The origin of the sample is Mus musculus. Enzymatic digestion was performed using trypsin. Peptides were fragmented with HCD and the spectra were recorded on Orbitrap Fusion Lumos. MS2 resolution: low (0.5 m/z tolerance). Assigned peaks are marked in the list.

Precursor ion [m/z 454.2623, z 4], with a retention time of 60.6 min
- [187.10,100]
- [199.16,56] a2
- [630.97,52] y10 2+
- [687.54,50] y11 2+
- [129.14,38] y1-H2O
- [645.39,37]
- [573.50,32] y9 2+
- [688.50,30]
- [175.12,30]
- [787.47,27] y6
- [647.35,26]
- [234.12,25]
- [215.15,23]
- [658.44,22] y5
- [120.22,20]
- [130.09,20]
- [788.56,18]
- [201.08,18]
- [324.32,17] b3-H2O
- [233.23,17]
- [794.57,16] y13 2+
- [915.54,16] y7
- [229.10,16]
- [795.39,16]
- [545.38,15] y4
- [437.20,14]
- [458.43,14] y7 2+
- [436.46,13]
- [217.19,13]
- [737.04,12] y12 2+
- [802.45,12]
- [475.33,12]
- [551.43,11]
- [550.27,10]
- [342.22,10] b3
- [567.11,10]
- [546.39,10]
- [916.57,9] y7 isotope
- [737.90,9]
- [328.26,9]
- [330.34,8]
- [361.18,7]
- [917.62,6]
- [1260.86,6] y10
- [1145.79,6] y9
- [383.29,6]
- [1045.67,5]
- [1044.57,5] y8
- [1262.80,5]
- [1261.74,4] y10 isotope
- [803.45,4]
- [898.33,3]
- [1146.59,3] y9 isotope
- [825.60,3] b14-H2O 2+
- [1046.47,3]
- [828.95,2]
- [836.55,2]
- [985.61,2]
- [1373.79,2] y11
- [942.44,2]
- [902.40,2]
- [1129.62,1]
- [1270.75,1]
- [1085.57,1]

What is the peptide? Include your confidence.
LLDVLDTEKELLREK
Confidence: almost certain
Also possible: -

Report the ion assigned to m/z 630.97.
The annotation at m/z 630.97 is y10 2+, which stands for the last 10 residues (DTEKELLREK), charge 2+.

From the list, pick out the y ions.
y4, y5, y6, y7, y8, y9, y10, y11, y12 and y13.

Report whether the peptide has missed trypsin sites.
2 missed, following K9 and R13.